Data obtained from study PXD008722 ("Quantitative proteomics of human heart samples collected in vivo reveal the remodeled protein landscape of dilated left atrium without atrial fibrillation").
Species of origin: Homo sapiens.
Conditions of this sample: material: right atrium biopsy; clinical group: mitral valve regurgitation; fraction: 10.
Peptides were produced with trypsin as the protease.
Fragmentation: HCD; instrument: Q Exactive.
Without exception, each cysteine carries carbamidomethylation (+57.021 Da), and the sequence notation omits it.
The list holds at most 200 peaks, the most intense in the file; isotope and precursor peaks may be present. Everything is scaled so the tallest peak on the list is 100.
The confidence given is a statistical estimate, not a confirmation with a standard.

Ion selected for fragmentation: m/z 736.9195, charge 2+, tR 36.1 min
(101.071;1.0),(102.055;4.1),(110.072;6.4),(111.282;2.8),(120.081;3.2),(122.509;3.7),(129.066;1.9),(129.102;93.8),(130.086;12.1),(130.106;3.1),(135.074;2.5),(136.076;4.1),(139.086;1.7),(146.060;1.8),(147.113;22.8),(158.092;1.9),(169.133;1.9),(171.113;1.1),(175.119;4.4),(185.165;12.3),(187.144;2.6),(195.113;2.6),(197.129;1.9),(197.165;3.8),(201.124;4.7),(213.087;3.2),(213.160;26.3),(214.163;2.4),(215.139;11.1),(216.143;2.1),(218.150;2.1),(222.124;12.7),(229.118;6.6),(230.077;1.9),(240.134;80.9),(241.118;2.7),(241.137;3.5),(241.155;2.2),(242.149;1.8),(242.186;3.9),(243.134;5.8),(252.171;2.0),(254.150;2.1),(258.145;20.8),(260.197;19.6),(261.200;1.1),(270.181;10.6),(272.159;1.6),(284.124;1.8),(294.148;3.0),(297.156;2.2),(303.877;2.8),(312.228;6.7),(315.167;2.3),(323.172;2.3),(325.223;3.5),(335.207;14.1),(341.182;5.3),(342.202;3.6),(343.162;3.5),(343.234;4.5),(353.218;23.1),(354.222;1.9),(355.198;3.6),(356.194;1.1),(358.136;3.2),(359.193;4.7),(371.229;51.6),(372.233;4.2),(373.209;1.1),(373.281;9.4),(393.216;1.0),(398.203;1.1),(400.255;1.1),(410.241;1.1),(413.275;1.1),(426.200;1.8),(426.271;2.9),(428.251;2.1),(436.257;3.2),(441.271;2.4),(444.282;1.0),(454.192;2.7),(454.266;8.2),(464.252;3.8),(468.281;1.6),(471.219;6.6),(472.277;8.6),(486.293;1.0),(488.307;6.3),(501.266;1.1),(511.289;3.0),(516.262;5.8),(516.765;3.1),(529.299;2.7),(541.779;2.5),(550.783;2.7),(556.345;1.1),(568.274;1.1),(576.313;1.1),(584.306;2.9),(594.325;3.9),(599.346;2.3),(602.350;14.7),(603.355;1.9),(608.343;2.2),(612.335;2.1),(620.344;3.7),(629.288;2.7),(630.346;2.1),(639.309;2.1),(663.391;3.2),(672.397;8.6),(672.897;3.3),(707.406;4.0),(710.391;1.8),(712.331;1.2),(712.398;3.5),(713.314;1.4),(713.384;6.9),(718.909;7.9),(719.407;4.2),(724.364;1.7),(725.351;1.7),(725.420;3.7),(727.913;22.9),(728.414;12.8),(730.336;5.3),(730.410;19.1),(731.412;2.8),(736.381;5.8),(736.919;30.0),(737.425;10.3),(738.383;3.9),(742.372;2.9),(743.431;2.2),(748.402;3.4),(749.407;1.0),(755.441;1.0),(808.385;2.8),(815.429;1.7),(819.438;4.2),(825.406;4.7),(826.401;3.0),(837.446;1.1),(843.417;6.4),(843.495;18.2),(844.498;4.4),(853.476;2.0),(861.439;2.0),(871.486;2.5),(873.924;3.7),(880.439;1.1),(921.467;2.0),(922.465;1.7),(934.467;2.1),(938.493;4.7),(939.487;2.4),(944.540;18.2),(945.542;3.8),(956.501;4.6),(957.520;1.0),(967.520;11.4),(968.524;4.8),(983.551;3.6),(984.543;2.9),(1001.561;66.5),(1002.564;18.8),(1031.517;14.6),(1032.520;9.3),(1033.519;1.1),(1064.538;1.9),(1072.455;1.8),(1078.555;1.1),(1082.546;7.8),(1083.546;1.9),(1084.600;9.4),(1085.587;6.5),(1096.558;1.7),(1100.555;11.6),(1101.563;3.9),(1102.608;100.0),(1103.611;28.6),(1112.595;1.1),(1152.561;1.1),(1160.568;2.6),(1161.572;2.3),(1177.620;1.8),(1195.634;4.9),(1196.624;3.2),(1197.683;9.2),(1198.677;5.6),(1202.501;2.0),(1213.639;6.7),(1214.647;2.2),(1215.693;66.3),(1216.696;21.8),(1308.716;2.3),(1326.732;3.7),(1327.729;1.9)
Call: EKLTGTIQNDILK, confident, 99%
Modifications: none
Chemical formula: C64H113N17O22
Calculated monoisotopic mass: 1471.8246 Da
Bonds covered: 12 of 12
Peaks accounted for: 101.071 (Imm-Q), 102.055 (a1), 129.102 (y1-H2O), 130.086 (y1-NH3), 130.106 (y1-H2O 13C), 147.113 (y1), 187.144 (int. LT-CO), 197.129 (int. LT-H2O), 201.124 (int. DI-CO), 215.139 (int. LT), 216.143 (int. LT 13C), 229.118 (int. DI), 230.077 (int. ND), 240.134 (b2-H2O), 241.118 (b2-NH3), 241.137 (b2-H2O 13C), 242.149 (int. IQ), 242.186 (y2-H2O), 254.150 (int. LTG-H2O), 258.145 (b2), 260.197 (y2), 261.200 (y2 13C), 272.159 (int. LTG), 342.202 (int. DIL), 343.162 (int. NDI), 343.234 (a3), 353.218 (b3-H2O), 354.222 (b3-H2O 13C), 356.194 (int. IQN), 358.136 (int. QND), 371.229 (b3), 372.233 (b3 13C), 373.209 (int. LTGT), 373.281 (y3), 400.255 (int. KLTG), 444.282 (a4), 454.266 (b4-H2O), 471.219 (int. IQND), 472.277 (b4), 488.307 (y4), 511.289 (b5-H2O), 529.299 (b5), 541.779 (b10-H2O 2+), 550.783 (b10 2+), 599.346 (y11-H2O 2+), 602.350 (y5), 603.355 (y5 13C), 612.335 (b6-H2O), 630.346 (b6), 663.391 (y12-H2O 2+), 672.397 (y12 2+), 672.897 (y12 2+ 13C), 712.398 (y6-H2O), 713.384 (y6-NH3), 725.420 (b7-H2O), 727.913 (prec-H2O 2+), 728.414 (prec-H2O 2+ 13C), 730.410 (y6), 731.412 (y6 13C), 736.919 (prec 2+), 737.425 (prec 2+ 13C), 743.431 (b7), 843.495 (y7), 844.498 (y7 13C), 853.476 (b8-H2O), 871.486 (b8), 944.540 (y8), 945.542 (y8 13C), 967.520 (b9-H2O), 968.524 (b9-H2O 13C), 983.551 (y9-H2O), 1001.561 (y9), 1002.564 (y9 13C), 1082.546 (b10-H2O), 1083.546 (b10-H2O 13C), 1084.600 (y10-H2O), 1085.587 (y10-NH3), 1100.555 (b10), 1101.563 (b10 13C), 1102.608 (y10), 1103.611 (y10 13C), 1195.634 (b11-H2O), 1197.683 (y11-H2O), 1198.677 (y11-H2O 13C), 1213.639 (b11), 1214.647 (b11 13C), 1215.693 (y11), 1216.696 (y11 13C), 1308.716 (b12-H2O), 1326.732 (b12), 1327.729 (b12 13C)